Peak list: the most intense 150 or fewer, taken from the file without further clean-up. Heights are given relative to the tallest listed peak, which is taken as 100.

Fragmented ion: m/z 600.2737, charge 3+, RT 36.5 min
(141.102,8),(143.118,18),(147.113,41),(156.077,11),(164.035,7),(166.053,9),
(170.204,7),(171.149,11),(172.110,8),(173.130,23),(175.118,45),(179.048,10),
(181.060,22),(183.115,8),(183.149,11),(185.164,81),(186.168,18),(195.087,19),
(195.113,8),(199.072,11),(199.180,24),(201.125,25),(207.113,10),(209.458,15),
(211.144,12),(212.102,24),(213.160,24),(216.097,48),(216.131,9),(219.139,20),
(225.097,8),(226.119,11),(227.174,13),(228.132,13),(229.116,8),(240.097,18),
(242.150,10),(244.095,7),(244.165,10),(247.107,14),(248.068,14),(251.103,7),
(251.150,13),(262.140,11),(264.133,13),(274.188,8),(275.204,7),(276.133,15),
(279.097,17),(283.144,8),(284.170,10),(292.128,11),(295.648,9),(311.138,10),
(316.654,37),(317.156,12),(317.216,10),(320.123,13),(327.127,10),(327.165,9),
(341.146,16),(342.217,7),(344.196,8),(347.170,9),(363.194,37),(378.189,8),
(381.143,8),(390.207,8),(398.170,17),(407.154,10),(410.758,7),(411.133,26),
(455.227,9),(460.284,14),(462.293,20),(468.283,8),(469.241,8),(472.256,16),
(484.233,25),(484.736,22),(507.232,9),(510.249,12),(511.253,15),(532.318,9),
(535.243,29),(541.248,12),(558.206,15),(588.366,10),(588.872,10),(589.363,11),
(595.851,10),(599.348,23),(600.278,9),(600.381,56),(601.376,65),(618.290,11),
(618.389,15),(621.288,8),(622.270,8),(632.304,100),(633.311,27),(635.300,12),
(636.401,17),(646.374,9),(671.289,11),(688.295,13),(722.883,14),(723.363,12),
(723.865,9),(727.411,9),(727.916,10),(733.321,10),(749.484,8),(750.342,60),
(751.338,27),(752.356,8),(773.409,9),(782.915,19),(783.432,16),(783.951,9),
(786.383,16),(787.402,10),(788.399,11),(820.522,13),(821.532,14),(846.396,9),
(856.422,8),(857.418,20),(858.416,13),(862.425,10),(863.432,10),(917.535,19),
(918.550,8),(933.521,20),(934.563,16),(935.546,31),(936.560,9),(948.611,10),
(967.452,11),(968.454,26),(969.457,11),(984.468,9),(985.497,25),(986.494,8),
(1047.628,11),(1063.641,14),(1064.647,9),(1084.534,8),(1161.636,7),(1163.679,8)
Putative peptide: SC[Carbamidomethyl]YFIPNEGVPGDSTR
How sure: 99%
Formula: C77H115N21O27S | Bonds covered: 9 of 15 | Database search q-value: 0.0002
Labelled peaks: y1 = 175.118 | b2 = 248.068 | y6++ = 316.654 | y6++ 13C = 317.156 | int(PNE) = 341.146 | y3 = 363.194 | int(PNEG) = 398.170 | b3 = 411.133 | int(FIPN) = 472.256 | y10-H2O++ = 507.232 | y5 = 535.243 | b4 = 558.206 | prec+++ = 600.278 | y6 = 632.304 | y6 13C = 633.311 | b5 = 671.289 | b6-H2O = 750.342 | y8 = 788.399

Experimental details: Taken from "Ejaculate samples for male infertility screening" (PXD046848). The biological source of the sample is Homo sapiens. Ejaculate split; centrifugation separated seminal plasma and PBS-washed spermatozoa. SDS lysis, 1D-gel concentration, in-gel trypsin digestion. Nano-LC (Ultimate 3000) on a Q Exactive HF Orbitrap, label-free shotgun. The sample: material: seminal plasma; clinical group: healthy normozoospermic fertile. The proteins were cleaved with trypsin. Data acquired on Q Exactive HF.